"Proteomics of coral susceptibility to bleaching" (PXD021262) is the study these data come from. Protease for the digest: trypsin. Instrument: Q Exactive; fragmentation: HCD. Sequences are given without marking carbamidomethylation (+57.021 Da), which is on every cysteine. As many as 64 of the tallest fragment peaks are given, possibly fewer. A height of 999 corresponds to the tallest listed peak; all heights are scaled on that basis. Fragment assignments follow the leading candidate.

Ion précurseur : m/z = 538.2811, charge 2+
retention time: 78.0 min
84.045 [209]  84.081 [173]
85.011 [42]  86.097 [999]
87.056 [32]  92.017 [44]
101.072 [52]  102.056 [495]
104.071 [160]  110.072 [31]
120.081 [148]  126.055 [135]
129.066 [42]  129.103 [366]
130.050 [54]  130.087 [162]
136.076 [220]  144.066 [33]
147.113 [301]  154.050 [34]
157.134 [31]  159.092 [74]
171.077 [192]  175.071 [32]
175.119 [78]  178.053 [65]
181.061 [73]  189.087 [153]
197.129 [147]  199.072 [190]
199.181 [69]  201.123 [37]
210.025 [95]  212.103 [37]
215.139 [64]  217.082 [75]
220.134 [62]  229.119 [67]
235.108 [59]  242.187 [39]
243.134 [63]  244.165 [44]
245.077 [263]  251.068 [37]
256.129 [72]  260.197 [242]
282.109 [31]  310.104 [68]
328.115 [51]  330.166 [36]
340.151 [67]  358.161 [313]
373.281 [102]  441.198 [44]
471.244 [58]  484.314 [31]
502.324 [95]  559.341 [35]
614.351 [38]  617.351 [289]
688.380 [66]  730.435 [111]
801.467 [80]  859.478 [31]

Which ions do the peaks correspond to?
{"147.113": "y1 +K", "260.197": "y2 +L", "373.281": "y3 +L", "502.324": "y4 +E", "617.351": "y5 +D", "730.435": "y6 +I", "859.478": "y7 +E", "217.082": "b2 +ES", "129.103": "y1-18", "130.087": "y1-17", "242.187": "y2-18", "484.314": "y4-18", "199.072": "b2-18", "328.115": "b3-18", "441.198": "b4-18", "102.056": "a1", "189.087": "a2", "201.123": "int. ID-28", "215.139": "int. EI-28", "229.119": "int. ID", "243.134": "int. EI", "245.077": "int. DE", "330.166": "int. SEI", "340.151": "int. EID-18", "358.161": "int. EID", "471.244": "int. IDEL", "84.045": "immonium E-18", "84.081": "immonium K-17", "86.097": "immonium L/I"}

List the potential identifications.
1. ESEIDELLK [99%]

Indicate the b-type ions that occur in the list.
b2.